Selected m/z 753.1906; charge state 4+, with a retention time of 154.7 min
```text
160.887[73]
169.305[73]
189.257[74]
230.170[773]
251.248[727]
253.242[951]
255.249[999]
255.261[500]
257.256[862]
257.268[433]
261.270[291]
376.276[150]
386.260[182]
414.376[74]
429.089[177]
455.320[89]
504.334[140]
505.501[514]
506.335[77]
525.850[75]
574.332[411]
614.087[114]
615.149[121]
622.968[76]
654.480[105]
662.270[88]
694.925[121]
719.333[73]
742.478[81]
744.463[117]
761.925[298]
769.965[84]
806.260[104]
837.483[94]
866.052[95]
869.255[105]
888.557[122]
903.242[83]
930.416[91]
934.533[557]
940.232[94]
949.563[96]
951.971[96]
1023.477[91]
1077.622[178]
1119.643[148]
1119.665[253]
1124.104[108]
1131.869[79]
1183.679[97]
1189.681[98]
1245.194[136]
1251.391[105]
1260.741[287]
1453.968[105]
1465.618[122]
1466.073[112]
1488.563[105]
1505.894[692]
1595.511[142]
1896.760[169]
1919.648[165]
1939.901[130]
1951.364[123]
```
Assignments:
y1 +K(+229.16)	376.28
y2 +Q	504.33
y4 +FW	837.48
y5 +P	934.53
y7 2+ +PK(+229.16)	694.93
y8 2+ +V	744.46
b4	888.56
b7 2+ +MGA	574.33
b8 +L	1260.74
b10 2+ +FD	761.93
b16-NH3 2+	1245.19
intact tag	230.17
First choice: (+229.16)-SK(+229.16)VDMGALFDVPK(+229.16)PFWQK(+229.16) - 0.99
Modifications: a TMT 6/10/11-plex tag on the N-terminus, a TMT 6/10/11-plex tag on K2, a TMT 6/10/11-plex tag on K13 and a TMT 6/10/11-plex tag on K18 | Monoisotopic mass: 3008.7333 Da | Precursor error: -0.0 ppm | Matched intensity: 23% | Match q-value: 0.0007 | Source protein: phosphoenolpyruvate carboxykinase (GTP) (A0A3Q2FEZ2) | Location: 584-601 | Taxon: Cyprinodon variegatus | Observed mass: 3008.733 Da | Specificity: one end was not made by the enzyme | Stretches of unproven order: S1-D4, M5-A7, F9-D10, P12-K13, F15-W16

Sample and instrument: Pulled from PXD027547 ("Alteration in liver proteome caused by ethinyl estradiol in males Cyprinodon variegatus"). The biological source of the sample is Cyprinodon variegatus. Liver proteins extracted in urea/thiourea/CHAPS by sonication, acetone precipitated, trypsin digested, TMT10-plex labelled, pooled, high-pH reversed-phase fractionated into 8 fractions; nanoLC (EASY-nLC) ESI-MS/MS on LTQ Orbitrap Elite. For digestion, trypsin was used. Instrument = LTQ Orbitrap Elite.